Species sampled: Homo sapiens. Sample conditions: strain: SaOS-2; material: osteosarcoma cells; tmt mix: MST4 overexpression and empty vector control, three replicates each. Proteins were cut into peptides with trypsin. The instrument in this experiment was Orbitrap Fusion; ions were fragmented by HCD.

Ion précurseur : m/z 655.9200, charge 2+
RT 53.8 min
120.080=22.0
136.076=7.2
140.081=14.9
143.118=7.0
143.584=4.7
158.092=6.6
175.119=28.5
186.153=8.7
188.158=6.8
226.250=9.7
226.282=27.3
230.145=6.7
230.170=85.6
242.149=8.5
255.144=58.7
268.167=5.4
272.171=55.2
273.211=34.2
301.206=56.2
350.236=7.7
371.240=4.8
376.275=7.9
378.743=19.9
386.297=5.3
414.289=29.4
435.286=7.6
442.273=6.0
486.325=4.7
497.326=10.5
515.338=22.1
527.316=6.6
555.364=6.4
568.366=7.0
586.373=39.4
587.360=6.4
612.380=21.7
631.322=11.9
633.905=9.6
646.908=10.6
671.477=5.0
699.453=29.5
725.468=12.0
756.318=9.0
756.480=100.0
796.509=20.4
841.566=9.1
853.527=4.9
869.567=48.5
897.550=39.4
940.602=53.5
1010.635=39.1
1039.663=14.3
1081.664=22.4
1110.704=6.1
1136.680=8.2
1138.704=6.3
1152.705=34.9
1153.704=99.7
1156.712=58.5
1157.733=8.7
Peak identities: 175.119 y1+ | 272.171 y2+ | 371.240 y3+ | 442.273 y4+ | 555.364 y5+ | 612.380 y6+ | 725.468 y7+ | 796.509 y8+ | 897.550 y9+ | 1010.635 y10+ | 301.206 b1+ | 414.289 b2+ | 515.338 b3+ | 586.373 b4+ | 699.453 b5+ | 756.480 b6+ | 869.567 b7+ | 940.602 b8+ | 1039.663 b9+ | 158.092 y1-NH3+ | 255.144 y2-NH3+ | 497.326 b3-H2O+ | 568.366 b4-H2O+ | 273.211 a1+ | 386.297 a2+ | 841.566 a7+ | 646.908 precursor-H2O++ | 242.149 int. ALG | 268.167 int. AVP | 230.170 intact tag
Sequence: (+229.16)-ALTALGLAVPR 0.99
Mods: a TMT 6/10/11-plex tag on the N-terminus | Calculated monoisotopic mass: 1309.8285 Da | From protein: ATPase family gene 2 protein homolog B (AFG2B, Q9BVQ7) | Precursor neutral mass: 1309.825 Da | Order taken from the database: none